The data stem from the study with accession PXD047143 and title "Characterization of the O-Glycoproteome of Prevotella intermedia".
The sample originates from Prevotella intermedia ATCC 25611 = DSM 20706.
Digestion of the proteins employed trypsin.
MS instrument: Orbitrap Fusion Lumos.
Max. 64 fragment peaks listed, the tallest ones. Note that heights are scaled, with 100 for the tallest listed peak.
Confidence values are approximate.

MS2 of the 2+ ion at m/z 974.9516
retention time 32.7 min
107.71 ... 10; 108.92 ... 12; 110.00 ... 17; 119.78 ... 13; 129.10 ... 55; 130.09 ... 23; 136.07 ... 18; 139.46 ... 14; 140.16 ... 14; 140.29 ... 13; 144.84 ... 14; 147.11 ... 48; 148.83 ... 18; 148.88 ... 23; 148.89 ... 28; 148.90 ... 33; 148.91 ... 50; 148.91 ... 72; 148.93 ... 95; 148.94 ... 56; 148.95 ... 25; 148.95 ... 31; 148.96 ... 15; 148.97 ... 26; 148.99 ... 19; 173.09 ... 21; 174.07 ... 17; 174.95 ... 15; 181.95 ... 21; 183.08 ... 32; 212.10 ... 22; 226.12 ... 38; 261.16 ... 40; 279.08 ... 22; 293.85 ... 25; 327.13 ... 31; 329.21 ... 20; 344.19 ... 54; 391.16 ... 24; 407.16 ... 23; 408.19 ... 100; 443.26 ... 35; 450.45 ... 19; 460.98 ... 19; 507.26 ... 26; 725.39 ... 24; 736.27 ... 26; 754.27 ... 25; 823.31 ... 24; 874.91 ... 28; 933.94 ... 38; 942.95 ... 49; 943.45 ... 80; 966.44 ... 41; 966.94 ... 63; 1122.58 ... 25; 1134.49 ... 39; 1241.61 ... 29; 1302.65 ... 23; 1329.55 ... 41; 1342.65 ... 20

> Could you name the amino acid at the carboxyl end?
K, that is, lysine.

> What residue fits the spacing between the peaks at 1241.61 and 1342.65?
With a residue mass of 101.05, threonine (T) matches the gap of 101.04.

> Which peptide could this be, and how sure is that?
EAGSFDTDKTYNLVM[Oxidation]NK, 99%

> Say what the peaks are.
147.11 → y(1)
261.16 → y(2)
408.19 → y(3)
507.26 → y(4)
1241.61 → y(10)
1342.65 → y(11)
874.91 → y(15)++
823.31 → b(8)
1329.55 → b(12)
129.10 → y(1)-H2O
130.09 → y(1)-NH3
344.19 → y(3)-CH4SO
391.16 → y(3)-NH3
443.26 → y(4)-CH4SO
183.08 → b(2)-H2O
327.13 → b(4)-H2O
173.09 → a(2)
942.95 → parent-CH4SO++
966.44 → parent-NH3++
407.16 → internal-GSFD
136.07 → imm(Y)
943.45 → parent-CH4SO++ 13C
966.94 → parent-NH3++ 13C

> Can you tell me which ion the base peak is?
m/z 408.19 is assigned as y(3), that is, the last 3 residues (MNK), charge 1+.

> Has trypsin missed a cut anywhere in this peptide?
1; cleavage was missed after K9.

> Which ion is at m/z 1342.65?
You are looking at y(11) at m/z 1342.65, which corresponds to the last 11 residues (TDKTYNLVMNK), charge 1+.